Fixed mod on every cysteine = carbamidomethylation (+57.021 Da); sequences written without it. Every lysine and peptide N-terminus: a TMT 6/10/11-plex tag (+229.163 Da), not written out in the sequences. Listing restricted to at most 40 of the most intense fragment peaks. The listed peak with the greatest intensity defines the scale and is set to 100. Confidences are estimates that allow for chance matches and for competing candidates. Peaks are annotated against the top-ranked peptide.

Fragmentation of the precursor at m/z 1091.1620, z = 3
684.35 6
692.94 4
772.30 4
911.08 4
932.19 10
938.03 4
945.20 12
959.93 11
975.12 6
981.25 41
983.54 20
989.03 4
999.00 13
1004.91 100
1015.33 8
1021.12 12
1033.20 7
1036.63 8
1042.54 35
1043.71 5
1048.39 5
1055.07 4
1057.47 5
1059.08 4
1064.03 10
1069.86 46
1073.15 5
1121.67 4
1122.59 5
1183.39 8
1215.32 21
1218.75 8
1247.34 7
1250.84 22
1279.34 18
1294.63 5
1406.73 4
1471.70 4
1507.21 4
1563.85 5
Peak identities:
684.35: b4
692.94: b10^2
772.30: y8
932.19: b25-H2O^3
981.25: b26^3
989.03: b16^2
999.00: b27-H2O^3
1004.91: b27^3
1042.54: b28^3
1057.47: b17^2
1215.32: b20^2
1250.84: b21^2
1279.34: b22^2
1294.63: y25^2
1406.73: b25^2
Call: IEPDMM[Oxidation]GVEHGFETASHEGEAGPSAEALQ
P(correct): 50%
Alternative assignments: IEPDM[Oxidation]MGVEHGFETASHEGEAGPSAEALQ (prob. 40%)
The site of the modification is ambiguous.
Protein: Nucleus accumbens-associated protein 1 (NACC1, Q96RE7)
Residues: 499-527
Species: Homo sapiens

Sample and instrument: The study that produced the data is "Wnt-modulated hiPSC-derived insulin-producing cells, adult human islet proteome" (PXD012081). This one is from Homo sapiens. Recorded for this sample: run type: fraction series; material: hiPSC-derived pancreatic endocrine cells and adult pancreatic islets (mixed in TMT pool); extract: basic pH reversed-phase peptide fraction. Cleavage enzyme: trypsin. MS2 spectra: CID, acquired on Orbitrap Fusion. MS2 resolution: low (0.5 m/z tolerance).